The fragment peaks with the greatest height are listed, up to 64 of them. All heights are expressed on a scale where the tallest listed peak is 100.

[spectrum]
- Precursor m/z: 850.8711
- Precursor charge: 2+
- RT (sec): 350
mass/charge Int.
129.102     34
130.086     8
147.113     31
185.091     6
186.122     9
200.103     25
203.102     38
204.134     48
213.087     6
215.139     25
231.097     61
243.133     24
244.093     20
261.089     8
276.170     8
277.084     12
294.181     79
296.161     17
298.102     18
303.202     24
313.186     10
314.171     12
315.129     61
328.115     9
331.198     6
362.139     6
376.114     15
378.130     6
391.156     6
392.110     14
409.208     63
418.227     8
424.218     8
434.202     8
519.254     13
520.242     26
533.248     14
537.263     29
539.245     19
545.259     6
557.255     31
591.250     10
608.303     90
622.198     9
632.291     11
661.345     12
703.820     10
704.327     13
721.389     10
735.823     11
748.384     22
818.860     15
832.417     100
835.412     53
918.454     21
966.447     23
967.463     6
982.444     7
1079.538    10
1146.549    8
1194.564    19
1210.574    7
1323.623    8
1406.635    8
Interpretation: TEM[+15.9949]EDLMSSKDDVGK
Confidence: high
PTMs: oxidation on M3
Elemental formula: C67H113N17O30S2
Theoretical neutral mass: 1699.7281 Da
Intensity explained: 42%
Bond coverage: 13 of 14
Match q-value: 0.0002
Precursor neutral mass: 1699.728 Da
Peak annotations:
| m/z | ion |
|---|---|
| 129.102 | y1-H2O |
| 130.086 | y1-NH3 |
| 147.113 | y1 |
| 186.122 | y2-H2O |
| 203.102 | a2 |
| 204.134 | y2 |
| 213.087 | b2-H2O |
| 231.097 | b2 |
| 303.202 | y3 |
| 378.130 | b3 |
| 392.110 | M[+15.9949]ED internal |
| 409.208 | y8-H2O++ |
| 418.227 | y4 |
| 434.202 | MSSK internal |
| 533.248 | y5 |
| 622.198 | b5 |
| 661.345 | y6 |
| 703.820 | y13-CH4SO++ |
| 704.327 | y13-CH4SO++ isotope |
| 735.823 | y13++ |
| 748.384 | y7 |
| 835.412 | y8 |
| 966.447 | y9 |
| 1079.538 | y10 |
| 1194.564 | y11 |
| 1323.623 | y12 |
| 1406.635 | y13-CH4SO |

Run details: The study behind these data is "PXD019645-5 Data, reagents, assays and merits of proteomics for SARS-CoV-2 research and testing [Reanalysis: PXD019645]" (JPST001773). For digestion, trypsin was used. Measurements were performed with Orbitrap Fusion Lumos as the instrument.